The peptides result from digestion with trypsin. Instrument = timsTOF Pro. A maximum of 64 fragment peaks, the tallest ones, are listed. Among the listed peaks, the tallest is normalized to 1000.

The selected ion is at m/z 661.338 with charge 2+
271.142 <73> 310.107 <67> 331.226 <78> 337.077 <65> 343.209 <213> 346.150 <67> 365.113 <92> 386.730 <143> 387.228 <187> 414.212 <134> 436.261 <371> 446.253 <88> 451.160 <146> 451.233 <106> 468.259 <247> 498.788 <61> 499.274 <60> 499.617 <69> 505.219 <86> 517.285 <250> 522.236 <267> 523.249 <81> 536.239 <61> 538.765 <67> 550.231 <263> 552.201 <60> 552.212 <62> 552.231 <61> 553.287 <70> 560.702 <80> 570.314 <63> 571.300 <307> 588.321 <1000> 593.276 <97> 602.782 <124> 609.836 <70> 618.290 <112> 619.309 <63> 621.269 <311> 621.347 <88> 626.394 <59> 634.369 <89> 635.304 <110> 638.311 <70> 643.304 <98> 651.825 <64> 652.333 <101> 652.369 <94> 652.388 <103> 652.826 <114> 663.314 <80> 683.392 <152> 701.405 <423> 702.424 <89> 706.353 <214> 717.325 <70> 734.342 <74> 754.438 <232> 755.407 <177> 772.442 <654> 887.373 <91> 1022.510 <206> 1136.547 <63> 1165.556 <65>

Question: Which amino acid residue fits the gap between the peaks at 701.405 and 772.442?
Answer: The observed gap, 71.037, agrees with the residue mass of alanine (A), 71.037.

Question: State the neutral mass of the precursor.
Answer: It is 1320.661 Da, since (m/z − 1.00728) × 2 gives that value.

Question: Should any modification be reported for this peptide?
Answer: Yes, specifically trioxidation on C4.

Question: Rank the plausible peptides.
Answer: GKNC(+47.98)VAIAADRR 90%

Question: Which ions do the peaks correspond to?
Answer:
331.226 y2
365.113 int(NC(+47.98)V)
386.730 y7^2
414.212 int(AADR)
436.261 y8^2
446.253 y3
451.160 b4
499.274 y4-H2O
517.285 y4
522.236 a5
550.231 b5
570.314 y5-H2O
571.300 y5-NH3
588.321 y5
593.276 a6
621.269 b6
652.333 precursor-H2O^2
652.826 precursor-NH3^2
683.392 y6-H2O
701.405 y6
706.353 a7
717.325 b7-NH3
734.342 b7
754.438 y7-H2O
755.407 y7-NH3
772.442 y7
1022.510 y9
1136.547 y10

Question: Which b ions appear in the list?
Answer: b4, b5, b6 and b7.

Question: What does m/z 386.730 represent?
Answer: Ion: y7^2. m/z: 386.730. Corresponds to the last 7 residues (AIAADRR), charge 2+.

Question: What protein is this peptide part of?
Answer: Proteasome subunit beta type-3 (PSMB3, P49720), residues 16 to 27.

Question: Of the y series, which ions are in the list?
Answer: y2, y3, y4, y5, y6, y7, y8, y9 and y10.